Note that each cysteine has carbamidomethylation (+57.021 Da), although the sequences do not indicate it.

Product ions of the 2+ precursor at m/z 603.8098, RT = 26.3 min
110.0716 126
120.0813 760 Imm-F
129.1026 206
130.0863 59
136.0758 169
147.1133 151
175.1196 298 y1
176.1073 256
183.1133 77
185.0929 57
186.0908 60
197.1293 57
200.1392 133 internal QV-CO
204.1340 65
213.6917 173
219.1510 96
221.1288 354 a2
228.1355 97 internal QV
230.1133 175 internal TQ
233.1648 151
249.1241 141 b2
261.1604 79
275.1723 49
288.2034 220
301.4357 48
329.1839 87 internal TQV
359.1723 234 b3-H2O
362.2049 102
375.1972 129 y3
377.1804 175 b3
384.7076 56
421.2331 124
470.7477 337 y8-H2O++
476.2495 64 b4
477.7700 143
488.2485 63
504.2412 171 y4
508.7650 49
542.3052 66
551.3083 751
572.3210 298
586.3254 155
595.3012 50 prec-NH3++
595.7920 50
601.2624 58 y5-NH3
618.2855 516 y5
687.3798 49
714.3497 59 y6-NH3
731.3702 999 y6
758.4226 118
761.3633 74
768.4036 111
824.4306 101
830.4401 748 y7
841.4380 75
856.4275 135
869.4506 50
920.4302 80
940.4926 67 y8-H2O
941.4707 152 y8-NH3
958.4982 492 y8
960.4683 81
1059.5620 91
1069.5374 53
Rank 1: FTQVLNEAER 0.99
Chemical formula: C52H83N15O18
Theoretical neutral mass: 1205.6041 Da
Error: +0.8 ppm
Bonds covered: 7 of 9
Source protein: Catalase (cat, Q9PT92)
Taxon: Danio rerio
Measured neutral mass: 1205.605 Da
Termini: one end was not made by the enzyme
Order taken from the database: F1-T2, A8-E9

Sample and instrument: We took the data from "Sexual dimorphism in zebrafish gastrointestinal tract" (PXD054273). The sample analysed here came from Danio rerio. GI tract homogenized in 1% SDS with sonication; proteins run ~2 cm into 12% SDS-PAGE, in-gel reduction, alkylation and trypsin digestion; peptides extracted with formic acid/acetonitrile; label-free LC-MS/MS on Q Exactive HF. Sample conditions: material: gastrointestinal tract. Digestion was done with trypsin. Acquisition: HCD on Q Exactive HF.